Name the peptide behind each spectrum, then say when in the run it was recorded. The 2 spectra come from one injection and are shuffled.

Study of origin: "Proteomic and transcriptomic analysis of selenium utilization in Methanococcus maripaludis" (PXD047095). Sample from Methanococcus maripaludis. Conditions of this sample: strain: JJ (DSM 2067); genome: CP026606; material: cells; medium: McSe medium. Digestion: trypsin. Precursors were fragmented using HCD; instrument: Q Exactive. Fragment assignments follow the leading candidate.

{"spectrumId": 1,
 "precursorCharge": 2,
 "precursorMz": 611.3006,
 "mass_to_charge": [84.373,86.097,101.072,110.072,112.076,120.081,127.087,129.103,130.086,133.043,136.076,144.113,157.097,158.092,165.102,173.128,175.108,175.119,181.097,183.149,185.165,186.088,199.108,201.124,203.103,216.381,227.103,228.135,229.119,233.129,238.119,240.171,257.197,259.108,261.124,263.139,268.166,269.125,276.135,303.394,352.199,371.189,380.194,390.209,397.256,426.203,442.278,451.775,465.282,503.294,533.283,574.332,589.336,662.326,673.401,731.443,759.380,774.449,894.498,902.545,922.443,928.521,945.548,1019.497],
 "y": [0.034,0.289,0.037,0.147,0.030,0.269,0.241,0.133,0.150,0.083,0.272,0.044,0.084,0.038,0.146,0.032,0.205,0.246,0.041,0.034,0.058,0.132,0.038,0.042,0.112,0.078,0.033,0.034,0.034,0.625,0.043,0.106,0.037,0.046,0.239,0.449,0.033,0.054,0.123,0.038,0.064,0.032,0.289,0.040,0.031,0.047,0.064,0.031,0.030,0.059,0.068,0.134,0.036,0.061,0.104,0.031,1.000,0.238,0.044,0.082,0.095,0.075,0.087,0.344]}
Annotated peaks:
| m/z | ion |
|---|---|
| 175.12 | y1 |
| 533.28 | y4 |
| 662.33 | y5 |
| 759.38 | y6 |
| 380.19 | y6++ |
| 922.44 | y7 |
| 1019.50 | y8 |
| 203.10 | b2 |
| 158.09 | y1-NH3 |
| 371.19 | y6-H2O++ |
| 175.11 | a2 |
| 136.08 | imm(Y) |
Best hit: TTPYPETAWR (confidence 99%)
Retention time: 50.5 min

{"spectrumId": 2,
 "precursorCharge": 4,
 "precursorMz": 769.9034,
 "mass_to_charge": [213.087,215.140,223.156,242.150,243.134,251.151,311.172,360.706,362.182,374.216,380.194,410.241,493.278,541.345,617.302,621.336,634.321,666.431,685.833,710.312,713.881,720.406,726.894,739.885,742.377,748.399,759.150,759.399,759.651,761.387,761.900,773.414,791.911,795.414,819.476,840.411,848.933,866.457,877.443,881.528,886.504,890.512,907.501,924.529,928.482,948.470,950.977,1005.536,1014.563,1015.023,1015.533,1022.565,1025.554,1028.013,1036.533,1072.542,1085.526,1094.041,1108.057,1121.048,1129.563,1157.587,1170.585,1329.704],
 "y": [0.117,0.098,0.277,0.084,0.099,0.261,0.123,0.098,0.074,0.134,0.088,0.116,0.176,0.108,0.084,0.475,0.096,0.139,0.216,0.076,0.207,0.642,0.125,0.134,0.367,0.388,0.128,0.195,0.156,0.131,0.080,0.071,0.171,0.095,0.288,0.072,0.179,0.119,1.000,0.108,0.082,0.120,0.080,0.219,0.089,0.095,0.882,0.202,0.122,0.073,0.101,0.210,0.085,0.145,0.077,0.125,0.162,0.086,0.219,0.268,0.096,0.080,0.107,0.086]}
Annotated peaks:
| m/z | ion |
|---|---|
| 948.47 | y7 |
| 617.30 | y10++ |
| 685.83 | y11++ |
| 742.38 | y12++ |
| 791.91 | y13++ |
| 848.93 | y14++ |
| 877.44 | y15++ |
| 950.98 | y16++ |
| 634.32 | y16+++ |
| 1036.53 | y17++ |
| 1094.04 | y18++ |
| 1129.56 | y19++ |
| 251.15 | b2 |
| 380.19 | b3 |
| 493.28 | b4 |
| 621.34 | b5 |
| 311.17 | b5++ |
| 720.41 | b6 |
| 360.71 | b6++ |
| 819.48 | b7 |
| 410.24 | b7++ |
| 890.51 | b8 |
| 1005.54 | b9 |
| 1028.01 | y17-NH3++ |
| 1085.53 | y18-NH3++ |
| 1121.05 | y19-NH3++ |
| 1170.59 | y20-NH3++ |
| 362.18 | b3-H2O |
| 223.16 | a2 |
| 215.14 | internal-IE-CO |
| 242.15 | internal-IQ |
| 243.13 | internal-IE |
Best hit: HIEIQVVADK(carb)FGNVIHLGDREC(cam)SIQR (confidence 90%)
Retention time: 96.5 min